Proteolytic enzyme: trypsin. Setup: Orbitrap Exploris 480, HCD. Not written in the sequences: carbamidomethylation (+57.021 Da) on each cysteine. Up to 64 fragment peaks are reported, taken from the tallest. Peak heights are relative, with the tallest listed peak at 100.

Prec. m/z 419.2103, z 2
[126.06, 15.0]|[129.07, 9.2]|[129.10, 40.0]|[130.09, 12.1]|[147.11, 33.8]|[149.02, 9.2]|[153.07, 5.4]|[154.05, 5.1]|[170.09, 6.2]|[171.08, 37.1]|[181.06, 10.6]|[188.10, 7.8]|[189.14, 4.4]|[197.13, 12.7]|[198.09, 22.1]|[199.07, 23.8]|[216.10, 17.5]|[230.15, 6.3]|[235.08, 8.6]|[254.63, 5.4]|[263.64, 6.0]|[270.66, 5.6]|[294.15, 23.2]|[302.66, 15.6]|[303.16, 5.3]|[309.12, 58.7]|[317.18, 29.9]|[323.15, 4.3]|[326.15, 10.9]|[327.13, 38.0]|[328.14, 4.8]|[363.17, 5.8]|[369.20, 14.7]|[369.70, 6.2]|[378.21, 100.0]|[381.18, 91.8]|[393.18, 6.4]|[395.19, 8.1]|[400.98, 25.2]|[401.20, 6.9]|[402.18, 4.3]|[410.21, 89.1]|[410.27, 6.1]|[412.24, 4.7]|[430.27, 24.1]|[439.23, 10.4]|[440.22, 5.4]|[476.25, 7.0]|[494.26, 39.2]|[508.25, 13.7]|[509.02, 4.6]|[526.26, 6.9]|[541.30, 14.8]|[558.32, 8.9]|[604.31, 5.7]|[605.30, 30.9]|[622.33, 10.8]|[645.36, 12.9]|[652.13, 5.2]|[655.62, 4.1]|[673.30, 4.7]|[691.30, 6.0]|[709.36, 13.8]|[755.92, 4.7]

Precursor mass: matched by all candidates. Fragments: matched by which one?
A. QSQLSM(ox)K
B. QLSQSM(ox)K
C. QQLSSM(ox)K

Answer: A
Series b and y, matched ions: 8 for A, 5 for B and 5 for C.

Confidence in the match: 99%
Ion assignments:
  381.18 y3
  410.21 prec-H2O++
  129.10 y1-H2O
  494.26 y4
  327.13 b3-NH3
  147.11 y1
  605.30 y5-NH3
  317.18 y3-CH4SO
  430.27 y4-CH4SO
  199.07 b2-NH3
  294.15 y2
  198.09 b2-H2O
  216.10 b2
  302.66 y5-H2O++
  709.36 y6
  645.36 y6-CH4SO
  130.09 y1-NH3
  326.15 b3-H2O
  622.33 y5
  439.23 b4-H2O
  558.32 y5-CH4SO
  235.08 int SM(ox)
  188.10 a2
  476.25 y4-H2O
  526.26 b5-H2O
  230.15 y2-CH4SO
  691.30 b6
  363.17 y3-H2O
  604.31 y5-H2O
  440.22 b4-NH3
  303.16 y5-NH3++
  673.30 b6-H2O